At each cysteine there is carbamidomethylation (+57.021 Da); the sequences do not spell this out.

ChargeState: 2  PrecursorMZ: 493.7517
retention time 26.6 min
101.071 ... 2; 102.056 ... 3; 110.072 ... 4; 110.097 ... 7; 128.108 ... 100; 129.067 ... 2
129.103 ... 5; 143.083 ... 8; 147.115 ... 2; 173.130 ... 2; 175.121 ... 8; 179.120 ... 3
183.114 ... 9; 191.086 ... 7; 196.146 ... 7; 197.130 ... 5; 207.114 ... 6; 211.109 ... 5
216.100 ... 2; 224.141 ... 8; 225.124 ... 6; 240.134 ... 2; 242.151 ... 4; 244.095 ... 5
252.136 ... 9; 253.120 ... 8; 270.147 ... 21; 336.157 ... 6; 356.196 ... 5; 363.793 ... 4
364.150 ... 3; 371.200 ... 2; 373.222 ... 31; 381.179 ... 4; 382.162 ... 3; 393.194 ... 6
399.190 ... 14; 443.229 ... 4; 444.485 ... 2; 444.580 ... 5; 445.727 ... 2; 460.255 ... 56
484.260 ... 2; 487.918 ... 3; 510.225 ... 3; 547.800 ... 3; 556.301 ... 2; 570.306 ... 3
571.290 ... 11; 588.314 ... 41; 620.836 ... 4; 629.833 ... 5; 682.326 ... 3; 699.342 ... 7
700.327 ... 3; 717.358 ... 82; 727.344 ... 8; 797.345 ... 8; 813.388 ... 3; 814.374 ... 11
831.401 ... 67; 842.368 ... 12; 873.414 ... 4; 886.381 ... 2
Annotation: immonium Q at 101.071, immonium E at 102.056, a(1) at 128.108, y(1) at 175.121, int(QS) at 216.100, a(2) at 242.151, int(NE) at 244.095, b(2)-H2O at 252.136, b(2)-NH3 at 253.120, b(2) at 270.147, y(3)-NH3 at 356.196, y(3) at 373.222, b(3)-H2O at 381.179, b(3)-NH3 at 382.162, b(3) at 399.190, y(4)-NH3 at 443.229, y(4) at 460.255, b(4)-NH3 at 510.225, y(5)-H2O at 570.306, y(5)-NH3 at 571.290, y(5) at 588.314, y(6)-H2O at 699.342, y(6)-NH3 at 700.327, y(6) at 717.358, y(7)-H2O at 813.388, y(7)-NH3 at 814.374, y(7) at 831.401
Proposed peptide: (+42.01)-LNEQSPTR
How sure: 99%
Modified residues: acetylation on the N-terminus; Formula: C40H67N13O16; Share of listed intensity explained: 74%; Taxon: Homo sapiens; Observed mass: 985.489 Da; Order not shown by the fragments: P6-T7

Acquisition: The sample was prepared from Homo sapiens. Protein cleavage by trypsin. Acquired with HCD fragmentation.